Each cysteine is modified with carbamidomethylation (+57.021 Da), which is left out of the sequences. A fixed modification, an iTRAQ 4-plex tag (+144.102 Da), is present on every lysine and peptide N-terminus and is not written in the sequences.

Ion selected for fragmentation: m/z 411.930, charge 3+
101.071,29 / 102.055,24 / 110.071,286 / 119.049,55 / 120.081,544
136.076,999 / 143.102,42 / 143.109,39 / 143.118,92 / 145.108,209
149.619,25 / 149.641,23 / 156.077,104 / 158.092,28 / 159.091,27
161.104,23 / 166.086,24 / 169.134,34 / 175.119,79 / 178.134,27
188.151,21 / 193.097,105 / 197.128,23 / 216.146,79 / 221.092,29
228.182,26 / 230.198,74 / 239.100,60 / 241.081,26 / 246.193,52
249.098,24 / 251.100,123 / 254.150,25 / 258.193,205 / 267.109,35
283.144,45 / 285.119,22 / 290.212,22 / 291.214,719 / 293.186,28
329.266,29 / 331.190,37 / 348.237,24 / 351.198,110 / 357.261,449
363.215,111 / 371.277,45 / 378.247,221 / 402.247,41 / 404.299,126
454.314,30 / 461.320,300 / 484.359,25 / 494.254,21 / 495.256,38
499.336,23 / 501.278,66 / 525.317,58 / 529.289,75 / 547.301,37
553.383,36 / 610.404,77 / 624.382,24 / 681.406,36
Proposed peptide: LVPVGYGIK (prob. 0.99)
Mods: only the fixed ones
Calculated mass: 1232.7736 Da
Intensity explained: 54%
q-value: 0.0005
Peak assignments: {"immonium Y": 136.076, "intact tag": 145.108, "internal-VP-CO": 169.134, "internal-GY-CO": 193.097, "internal-VP": 197.128, "internal-GY": 221.092, "a1": 230.198, "internal-PVG": 254.150, "b1": 258.193, "y1": 291.214, "a2": 329.266, "b2": 357.261, "y2": 404.299, "b3": 454.314, "y3": 461.320, "b4": 553.383, "b5": 610.404, "y4": 624.382, "y5": 681.406}

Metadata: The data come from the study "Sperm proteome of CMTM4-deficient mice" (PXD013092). Sampled organism(s): Mus musculus. Recorded for this sample: material: sperm; itraq mix: Cmtm4 knockout and wild type. The proteins underwent trypsin digestion. Measured on Q Exactive.